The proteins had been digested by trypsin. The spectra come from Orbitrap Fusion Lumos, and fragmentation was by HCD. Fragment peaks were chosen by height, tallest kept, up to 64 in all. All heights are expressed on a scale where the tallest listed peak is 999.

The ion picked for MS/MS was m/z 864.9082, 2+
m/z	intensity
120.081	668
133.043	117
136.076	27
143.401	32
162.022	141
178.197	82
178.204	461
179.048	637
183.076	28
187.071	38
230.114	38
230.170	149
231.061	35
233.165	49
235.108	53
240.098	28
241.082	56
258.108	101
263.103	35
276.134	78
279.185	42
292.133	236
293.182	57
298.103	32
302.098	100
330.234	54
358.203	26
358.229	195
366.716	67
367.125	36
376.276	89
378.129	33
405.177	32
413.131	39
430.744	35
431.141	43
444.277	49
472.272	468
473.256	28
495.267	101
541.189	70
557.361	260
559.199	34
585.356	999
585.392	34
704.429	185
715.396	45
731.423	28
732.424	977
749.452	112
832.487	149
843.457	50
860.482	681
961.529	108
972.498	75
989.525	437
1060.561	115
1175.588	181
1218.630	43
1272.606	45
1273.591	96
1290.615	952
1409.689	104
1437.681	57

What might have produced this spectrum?
(+229.16)-QNLFQEADDFLC(+57.02)
ID confidence: firm, 99%

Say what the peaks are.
[(120.081, "imm. F"), (133.043, "imm. C(cam)"), (179.048, "y1"), (187.071, "int. AD"), (230.114, "int. QE-CO"), (230.170, "intact tag"), (231.061, "int. DD"), (235.108, "int. DF-CO"), (240.098, "int. QE-H2O"), (258.108, "int. QE"), (263.103, "int. DF"), (276.134, "int. FQ"), (292.133, "y2"), (302.098, "int. ADD"), (330.234, "a1"), (358.229, "b1"), (378.129, "int. DDF"), (405.177, "int. FQE"), (431.141, "int. EADD"), (444.277, "a2"), (472.272, "b2"), (557.361, "a3"), (585.356, "b3"), (704.429, "a4"), (715.396, "b4-NH3"), (732.424, "b4"), (832.487, "a5"), (843.457, "b5-NH3"), (860.482, "b5"), (961.529, "a6"), (972.498, "b6-NH3"), (989.525, "b6"), (1060.561, "b7"), (1175.588, "b8"), (1272.606, "b9-H2O"), (1273.591, "b9-NH3"), (1290.615, "b9"), (1409.689, "a10"), (1437.681, "b10")]